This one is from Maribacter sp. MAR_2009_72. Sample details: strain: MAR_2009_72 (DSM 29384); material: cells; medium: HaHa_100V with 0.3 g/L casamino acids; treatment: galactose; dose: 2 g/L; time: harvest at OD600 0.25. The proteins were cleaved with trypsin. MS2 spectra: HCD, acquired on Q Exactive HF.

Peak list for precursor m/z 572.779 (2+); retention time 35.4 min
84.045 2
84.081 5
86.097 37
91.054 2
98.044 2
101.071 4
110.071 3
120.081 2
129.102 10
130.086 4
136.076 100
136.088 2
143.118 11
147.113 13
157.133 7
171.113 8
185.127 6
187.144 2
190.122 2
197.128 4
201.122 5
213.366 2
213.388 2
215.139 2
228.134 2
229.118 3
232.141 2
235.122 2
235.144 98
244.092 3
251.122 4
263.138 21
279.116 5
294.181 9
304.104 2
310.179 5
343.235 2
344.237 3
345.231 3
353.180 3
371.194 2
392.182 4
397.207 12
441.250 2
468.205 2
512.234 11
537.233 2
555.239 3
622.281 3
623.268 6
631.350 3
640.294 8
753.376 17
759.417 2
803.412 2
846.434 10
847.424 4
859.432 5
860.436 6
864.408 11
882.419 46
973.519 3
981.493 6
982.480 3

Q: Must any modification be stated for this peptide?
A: No.

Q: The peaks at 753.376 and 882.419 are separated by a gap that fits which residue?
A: The gap comes to 129.043. The residue that fits is glutamate (E), residue mass 129.043.

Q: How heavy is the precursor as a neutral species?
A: 1143.543 Da = 2 × (m/z − 1.00728).

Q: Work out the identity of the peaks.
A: 147.113 y1 +K | 310.179 y2 +Y | 397.207 y3 +S | 512.234 y4 +D | 640.294 y5 +Q | 753.376 y6 +L | 882.419 y7 +E | 981.493 y8 +V | 263.138 b2 +YV | 392.182 b3 +E | 129.102 y1-H2O | 130.086 y1-NH3 | 622.281 y5-H2O | 623.268 y5-NH3 | 864.408 y7-H2O | 235.144 a2 | 201.122 int VE-CO | 229.118 int VE | 244.092 int QD | 353.180 int ELQ-H2O | 371.194 int ELQ | 84.045 imm. E-H2O | 84.081 imm. K-NH3 | 86.097 imm. L/I | 101.071 imm. Q | 136.076 imm. Y

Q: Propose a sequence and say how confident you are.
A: {"YVELQDSYK": 0.99}

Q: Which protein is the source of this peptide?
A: CTP synthase (pyrG, A0ABY0U3E9, Maribacter dokdonensis), residues 302 to 310 (other genes whose proteins hold it: 1).

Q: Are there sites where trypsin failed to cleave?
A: None present.